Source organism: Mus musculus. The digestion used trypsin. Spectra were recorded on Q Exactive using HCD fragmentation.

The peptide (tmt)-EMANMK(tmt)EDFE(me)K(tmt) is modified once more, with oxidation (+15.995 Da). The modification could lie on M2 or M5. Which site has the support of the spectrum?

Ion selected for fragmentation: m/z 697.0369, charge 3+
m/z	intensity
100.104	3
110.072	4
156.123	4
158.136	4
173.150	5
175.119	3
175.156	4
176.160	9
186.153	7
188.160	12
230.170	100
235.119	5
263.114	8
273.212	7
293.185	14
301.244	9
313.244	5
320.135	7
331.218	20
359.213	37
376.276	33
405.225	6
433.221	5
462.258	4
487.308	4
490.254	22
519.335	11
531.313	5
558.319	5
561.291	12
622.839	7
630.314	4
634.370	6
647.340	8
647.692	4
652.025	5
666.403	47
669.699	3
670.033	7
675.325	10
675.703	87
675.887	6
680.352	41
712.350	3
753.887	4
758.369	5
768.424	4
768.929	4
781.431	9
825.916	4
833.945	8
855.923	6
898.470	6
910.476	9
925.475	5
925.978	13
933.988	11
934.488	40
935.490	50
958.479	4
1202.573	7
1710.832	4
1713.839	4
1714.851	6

Modification at M5 explains b2+ at 490.254 and b3+ at 561.291; modification at M2 does not. M5 carries the modification: (tmt)-EMANM(ox)K(tmt)EDFE(me)K(tmt).

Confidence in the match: 90%
Explained peaks: {"tag ion": 230.170, "a1+": 331.218, "b1+": 359.213, "y1+": 376.276, "a2+": 462.258, "b2+": 490.254, "y2+": 519.335, "b3+": 561.291, "y6++": 634.370, "y3+": 666.403, "prec-CH4SO+++": 675.703, "b8++": 712.350, "b5-CH4SO+": 758.369, "y4+": 781.431, "y5+": 910.476, "b10+": 1713.839, "b10+ iso1": 1714.851}